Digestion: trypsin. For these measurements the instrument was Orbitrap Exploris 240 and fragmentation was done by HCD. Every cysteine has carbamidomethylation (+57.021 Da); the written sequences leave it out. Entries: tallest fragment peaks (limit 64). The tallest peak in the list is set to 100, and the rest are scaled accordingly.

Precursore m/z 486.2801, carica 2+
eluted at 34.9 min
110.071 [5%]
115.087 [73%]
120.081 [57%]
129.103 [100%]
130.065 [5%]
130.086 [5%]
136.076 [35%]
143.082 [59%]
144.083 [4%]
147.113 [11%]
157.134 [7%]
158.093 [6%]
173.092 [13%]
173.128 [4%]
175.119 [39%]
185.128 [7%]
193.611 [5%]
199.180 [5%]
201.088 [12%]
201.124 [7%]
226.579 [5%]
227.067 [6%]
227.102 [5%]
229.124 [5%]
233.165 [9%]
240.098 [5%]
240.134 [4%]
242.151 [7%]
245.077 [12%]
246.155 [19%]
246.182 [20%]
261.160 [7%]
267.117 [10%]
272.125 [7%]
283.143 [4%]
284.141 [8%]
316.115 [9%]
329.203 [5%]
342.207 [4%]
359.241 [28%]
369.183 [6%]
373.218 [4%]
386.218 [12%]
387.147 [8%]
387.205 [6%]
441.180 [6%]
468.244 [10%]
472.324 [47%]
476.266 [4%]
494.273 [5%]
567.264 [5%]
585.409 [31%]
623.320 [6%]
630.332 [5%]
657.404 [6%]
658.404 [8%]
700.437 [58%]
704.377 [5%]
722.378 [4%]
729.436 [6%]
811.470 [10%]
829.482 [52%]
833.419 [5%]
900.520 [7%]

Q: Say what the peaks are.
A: 175.119 y1 +R | 246.155 y2 +A | 359.241 y3 +L | 472.324 y4 +L | 585.409 y5 +I | 700.437 y6 +D | 829.482 y7 +Q[+0.9840] | 900.520 y8 +A | 143.082 b2 +AA | 272.125 b3 +Q[+0.9840] | 387.147 b4 +D | 158.093 y1-NH3 | 811.470 y7-H2O | 115.087 a2 | 157.134 int. LA-CO | 173.092 int. AQ[+0.9840]-CO | 185.128 int. LA | 201.088 int. AQ[+0.9840] | 245.077 int. Q[+0.9840]D | 316.115 int. AQ[+0.9840]D | 144.083 b2 isotope

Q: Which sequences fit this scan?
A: AAQ[+0.9840]DILLAR
Posterior probability: 99%
Runners-up: none

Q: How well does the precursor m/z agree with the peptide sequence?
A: With a calculated m/z of 486.2796, the error comes to +0.9 ppm.

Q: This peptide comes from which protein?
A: Fructose-bisphosphate aldolase 1, chloroplastic (FBA1, Q9SJU4), residues 359 to 367.

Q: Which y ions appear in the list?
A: y1, y2, y3, y4, y5, y6, y7 and y8.